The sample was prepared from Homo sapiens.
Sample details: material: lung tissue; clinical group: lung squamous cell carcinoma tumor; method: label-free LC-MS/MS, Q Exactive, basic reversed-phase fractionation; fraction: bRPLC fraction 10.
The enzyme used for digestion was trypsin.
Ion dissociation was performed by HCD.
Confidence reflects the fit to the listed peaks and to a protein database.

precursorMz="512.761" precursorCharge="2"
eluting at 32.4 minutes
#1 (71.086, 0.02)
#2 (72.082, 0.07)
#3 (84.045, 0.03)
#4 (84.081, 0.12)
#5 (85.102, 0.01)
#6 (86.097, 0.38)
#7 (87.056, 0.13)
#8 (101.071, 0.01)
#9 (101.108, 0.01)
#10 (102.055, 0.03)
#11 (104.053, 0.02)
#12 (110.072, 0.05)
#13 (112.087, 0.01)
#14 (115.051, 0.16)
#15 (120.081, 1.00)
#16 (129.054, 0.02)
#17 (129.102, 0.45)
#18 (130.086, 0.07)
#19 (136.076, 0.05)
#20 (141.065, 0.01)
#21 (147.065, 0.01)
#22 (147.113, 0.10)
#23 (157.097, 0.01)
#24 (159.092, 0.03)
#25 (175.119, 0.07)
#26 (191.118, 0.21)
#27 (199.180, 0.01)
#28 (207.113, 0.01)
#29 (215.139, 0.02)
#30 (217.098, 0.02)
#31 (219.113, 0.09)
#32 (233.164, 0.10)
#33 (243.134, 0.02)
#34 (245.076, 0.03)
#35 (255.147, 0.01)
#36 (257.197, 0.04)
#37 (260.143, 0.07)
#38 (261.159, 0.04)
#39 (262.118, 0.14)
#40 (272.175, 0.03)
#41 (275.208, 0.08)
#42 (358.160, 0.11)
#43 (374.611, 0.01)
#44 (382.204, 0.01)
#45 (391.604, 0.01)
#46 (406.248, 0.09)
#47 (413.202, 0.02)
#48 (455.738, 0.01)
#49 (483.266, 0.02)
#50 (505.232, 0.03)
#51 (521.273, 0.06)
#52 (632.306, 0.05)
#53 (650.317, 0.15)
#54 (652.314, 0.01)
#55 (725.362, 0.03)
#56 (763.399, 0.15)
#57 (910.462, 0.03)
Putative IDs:
  [Carbamyl]-AFLEDMKK: 99%
Mods: carbamylation on the N-terminus | Calculated monoisotopic mass: 1023.5059 Da | Share of listed intensity explained: 81% | Backbone bonds with an ion: 7 of 7 | Taxon: Homo sapiens | Order taken from the database: none
Peak assignments:
84.05,imm. E-H2O
84.08,imm. K-NH3
86.10,imm. L/I
87.06,a1
101.11,imm. K
102.06,imm. E
104.05,imm. M
115.05,b1
120.08,imm. F
129.10,y1-H2O
130.09,y1-NH3
147.11,y1
215.14,internal-LE-CO
233.16,internal-FL-CO
243.13,internal-LE
245.08,internal-ED
257.20,y2-H2O
260.14,internal-MK
261.16,internal-FL
262.12,b2
275.21,y2
358.16,internal-LED
382.20,y6(2+)
406.25,y3
455.74,y7(2+)
505.23,internal-FLED
521.27,y4
632.31,y5-H2O
650.32,y5
763.40,y6
910.46,y7